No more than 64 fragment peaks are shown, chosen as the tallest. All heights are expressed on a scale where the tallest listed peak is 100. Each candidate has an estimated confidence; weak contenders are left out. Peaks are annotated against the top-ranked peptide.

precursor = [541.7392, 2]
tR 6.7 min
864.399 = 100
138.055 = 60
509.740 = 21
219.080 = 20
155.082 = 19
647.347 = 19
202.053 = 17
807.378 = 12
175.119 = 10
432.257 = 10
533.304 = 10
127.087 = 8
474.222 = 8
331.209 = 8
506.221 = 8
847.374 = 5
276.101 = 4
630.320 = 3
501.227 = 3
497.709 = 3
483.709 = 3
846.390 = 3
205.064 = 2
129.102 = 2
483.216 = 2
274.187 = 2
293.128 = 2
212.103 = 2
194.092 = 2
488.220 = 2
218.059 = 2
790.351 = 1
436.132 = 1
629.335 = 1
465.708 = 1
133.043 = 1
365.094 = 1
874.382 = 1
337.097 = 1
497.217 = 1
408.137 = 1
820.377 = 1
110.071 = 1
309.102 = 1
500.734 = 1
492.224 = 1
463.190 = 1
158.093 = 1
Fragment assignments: 175.119 y1, 274.187 y2, 331.209 y3, 432.257 y4, 533.304 y5, 647.347 y6, 807.378 y7, 864.399 y8, 506.221 y9++, 219.080 b2, 276.101 b3, 436.132 b4, 158.093 y1-NH3, 629.335 y6-H2O, 630.320 y6-NH3, 790.351 y7-NH3, 846.390 y8-H2O, 847.374 y8-NH3, 474.222 y9-CH4SO++, 497.217 y9-H2O++, 497.709 y9-NH3++, 155.082 b2-CH4SO, 212.103 b3-CH4SO, 408.137 a4, 509.740 p-CH4SO++, 205.064 int. M(ox)G, 218.059 int. GC(cam), 365.094 int. M(ox)GC(cam), 133.043 immonium C(cam)
Sequence: AM(ox)GC(cam)NTTGVR
ID confidence: very high
Mods: oxidation on M2 and carbamidomethylation on C4; Formula: C40H71N15O16S2; Calculated monoisotopic mass: 1081.4645 Da; Precursor mass error: -0.6 ppm; Matched intensity: 72%; Bond coverage: 9 of 9; Observed mass: 1081.464 Da; Order taken from the database: none

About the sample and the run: Digestion enzyme: trypsin. Acquisition details: instrument Orbitrap Exploris 480, fragmentation HCD.